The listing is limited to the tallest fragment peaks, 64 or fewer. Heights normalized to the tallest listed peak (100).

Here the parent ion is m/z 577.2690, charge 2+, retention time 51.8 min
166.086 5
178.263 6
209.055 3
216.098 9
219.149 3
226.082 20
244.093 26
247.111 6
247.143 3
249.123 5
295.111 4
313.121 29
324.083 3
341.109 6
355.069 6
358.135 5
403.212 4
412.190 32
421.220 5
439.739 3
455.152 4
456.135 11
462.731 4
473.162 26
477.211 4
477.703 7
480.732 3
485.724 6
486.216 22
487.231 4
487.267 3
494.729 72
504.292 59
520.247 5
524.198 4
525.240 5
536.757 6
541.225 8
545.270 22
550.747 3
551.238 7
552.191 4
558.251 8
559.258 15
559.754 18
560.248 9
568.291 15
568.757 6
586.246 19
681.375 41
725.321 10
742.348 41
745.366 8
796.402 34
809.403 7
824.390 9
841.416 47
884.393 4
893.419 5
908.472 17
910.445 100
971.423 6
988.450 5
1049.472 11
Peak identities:
166.09,y1
216.10,a2
226.08,b2-H2O
244.09,b2
247.11,int VM[Oxidation]
249.12,y2-CH4SO
295.11,y2-H2O
313.12,y2
341.11,b3-NH3
358.14,b3
403.21,int RVM[Oxidation]
412.19,y3
455.15,b4-H2O
456.14,b4-NH3
473.16,b4
485.72,b8-H2O²⁺
486.22,b8-NH3²⁺
494.73,b8²⁺
504.29,y4-CH4SO
520.25,y8²⁺
545.27,prec-CH4SO²⁺
558.25,a5
568.29,y4
568.76,prec-NH3²⁺
586.25,b5
681.38,y5
725.32,b6-NH3
742.35,b6
796.40,y6
824.39,b7-NH3
841.42,b7
893.42,y7-NH3
910.45,y7
971.42,b8-NH3
988.45,b8
Top hit: NENDIRVM[Oxidation]F
Estimated confidence: very high
Mods: oxidation on M8
Theoretical neutral mass: 1152.5234 Da
Matched intensity: 80%
Bond coverage: 8 of 8
Source protein: CUGBP Elav-like family member 2 (CELF2, O95319)
Residues: 144-152
Protein's organism: Homo sapiens
Measured neutral mass: 1152.523 Da

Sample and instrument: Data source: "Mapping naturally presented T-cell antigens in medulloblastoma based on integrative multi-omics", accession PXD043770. The sample was sourced from Homo sapiens. Immunopeptidomics atlas of medulloblastoma: HLA class I and class II peptides were immunoprecipitated from tumors of patients and sequenced by LC-MS/MS to find tumor-associated antigens, compared against a benign immunopeptidome database and integrated with transcriptomic and epigenetic data. Each tumor gives HLA class I and, for some, class II eluates, often with repeated injections. Recorded for this sample: material: brain tumor tissue; clinical group: medulloblastoma; extract: HLA class I immunoprecipitation (W6/32). These peptides were analyzed without prior protease digestion. The mass spectrometer used was Orbitrap Fusion Lumos, with CID as the fragmentation method.